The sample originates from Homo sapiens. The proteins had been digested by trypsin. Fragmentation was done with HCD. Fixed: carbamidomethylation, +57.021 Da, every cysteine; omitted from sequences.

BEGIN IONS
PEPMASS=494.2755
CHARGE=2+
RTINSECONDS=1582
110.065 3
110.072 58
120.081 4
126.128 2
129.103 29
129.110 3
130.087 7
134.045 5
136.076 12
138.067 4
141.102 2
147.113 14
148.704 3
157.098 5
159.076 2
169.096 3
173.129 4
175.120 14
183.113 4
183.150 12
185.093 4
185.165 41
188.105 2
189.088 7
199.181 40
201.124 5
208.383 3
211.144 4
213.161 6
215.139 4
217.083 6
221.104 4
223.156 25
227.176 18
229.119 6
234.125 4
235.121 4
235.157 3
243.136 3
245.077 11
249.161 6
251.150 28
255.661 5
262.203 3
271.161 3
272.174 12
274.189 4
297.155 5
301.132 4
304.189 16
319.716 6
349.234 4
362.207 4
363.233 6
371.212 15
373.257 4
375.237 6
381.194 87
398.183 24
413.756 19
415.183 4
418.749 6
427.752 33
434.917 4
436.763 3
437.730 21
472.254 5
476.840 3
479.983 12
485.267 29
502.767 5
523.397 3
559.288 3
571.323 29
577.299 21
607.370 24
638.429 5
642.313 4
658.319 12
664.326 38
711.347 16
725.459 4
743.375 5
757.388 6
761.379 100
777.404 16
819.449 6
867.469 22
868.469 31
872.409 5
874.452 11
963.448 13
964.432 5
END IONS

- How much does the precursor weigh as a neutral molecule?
  Evaluating 2 × (m/z − 1.00728) gives 986.536 Da.

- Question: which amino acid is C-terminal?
  Arginine, R.

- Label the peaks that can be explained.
  175.120 is y1+ +R; 274.189 is y2+ +V; 375.237 is y3+ +T; 577.299 is y5+ +SD; 664.326 is y6+ +S; 761.379 is y7+ +P; 381.194 is y7++; 874.452 is y8+ +L; 437.730 is y8++; 227.176 is b2+ +IL; 472.254 is y4-H2O+; 559.288 is y5-H2O+; 743.375 is y7-H2O+; 199.181 is a2+; 485.267 is precursor-H2O++

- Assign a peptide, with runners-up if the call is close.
  ILPSSDTVR (very likely)

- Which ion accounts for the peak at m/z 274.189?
  m/z 274.189 represents y2+, namely the last 2 residues (VR), charge 1+.

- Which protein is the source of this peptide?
  Adhesion G-protein coupled receptor V1 (ADGRV1, Q8WXG9), residues 2684 to 2692.

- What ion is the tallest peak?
  The signal at m/z 761.379 corresponds to y7+, namely the last 7 residues (PSSDTVR), charge 1+.

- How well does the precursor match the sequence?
  The error is -3.2 ppm relative to the theoretical m/z of 494.2771.